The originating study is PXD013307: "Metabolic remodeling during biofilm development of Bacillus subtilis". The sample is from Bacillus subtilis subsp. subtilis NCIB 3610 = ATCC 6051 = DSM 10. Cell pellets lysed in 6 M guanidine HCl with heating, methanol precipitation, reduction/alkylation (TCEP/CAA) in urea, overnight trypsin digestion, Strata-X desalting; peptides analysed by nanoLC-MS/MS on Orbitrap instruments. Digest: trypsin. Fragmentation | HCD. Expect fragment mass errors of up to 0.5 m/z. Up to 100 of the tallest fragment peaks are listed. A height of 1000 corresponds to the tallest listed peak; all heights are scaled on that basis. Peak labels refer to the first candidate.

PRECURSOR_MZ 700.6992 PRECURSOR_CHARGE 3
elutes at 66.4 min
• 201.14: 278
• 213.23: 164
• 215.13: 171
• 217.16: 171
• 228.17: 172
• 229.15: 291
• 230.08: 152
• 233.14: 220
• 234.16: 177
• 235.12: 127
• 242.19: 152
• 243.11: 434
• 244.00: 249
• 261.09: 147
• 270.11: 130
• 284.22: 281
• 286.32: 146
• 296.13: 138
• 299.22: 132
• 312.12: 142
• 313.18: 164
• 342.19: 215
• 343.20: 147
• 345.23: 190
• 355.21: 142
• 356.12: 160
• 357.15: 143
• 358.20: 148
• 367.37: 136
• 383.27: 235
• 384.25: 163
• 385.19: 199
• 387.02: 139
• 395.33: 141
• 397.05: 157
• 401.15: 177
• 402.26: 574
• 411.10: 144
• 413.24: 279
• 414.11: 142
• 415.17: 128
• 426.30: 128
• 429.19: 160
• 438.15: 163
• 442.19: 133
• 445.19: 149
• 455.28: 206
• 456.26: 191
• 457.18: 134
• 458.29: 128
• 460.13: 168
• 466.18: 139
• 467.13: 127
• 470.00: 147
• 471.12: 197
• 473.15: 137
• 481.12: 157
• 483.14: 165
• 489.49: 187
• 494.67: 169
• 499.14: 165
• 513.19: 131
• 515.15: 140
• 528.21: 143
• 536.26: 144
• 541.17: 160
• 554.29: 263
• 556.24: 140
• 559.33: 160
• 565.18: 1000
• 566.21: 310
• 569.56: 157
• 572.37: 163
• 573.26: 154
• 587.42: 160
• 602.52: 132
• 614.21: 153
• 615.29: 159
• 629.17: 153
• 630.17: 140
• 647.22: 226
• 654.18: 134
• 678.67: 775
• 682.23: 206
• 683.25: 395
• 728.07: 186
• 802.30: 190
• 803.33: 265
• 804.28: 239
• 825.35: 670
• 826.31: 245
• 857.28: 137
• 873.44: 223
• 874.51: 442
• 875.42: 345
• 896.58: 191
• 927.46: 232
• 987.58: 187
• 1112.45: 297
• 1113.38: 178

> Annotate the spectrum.
y3 = 345.23; b4 = 401.15; y4 = 402.26; b10^2 = 494.67; b6 = 515.15; y5 = 565.18; y5 iso1 = 566.21; b7 = 614.21; y7 = 825.35; y7 iso1 = 826.31; y8 = 896.58; y10 = 1112.45; y10 iso1 = 1113.38

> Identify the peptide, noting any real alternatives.
TALDGGVNFIDTAFIYGLGR (99%)

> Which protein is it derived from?
Uncharacterized oxidoreductase YccK (yccK, P46905), residues 44 to 63.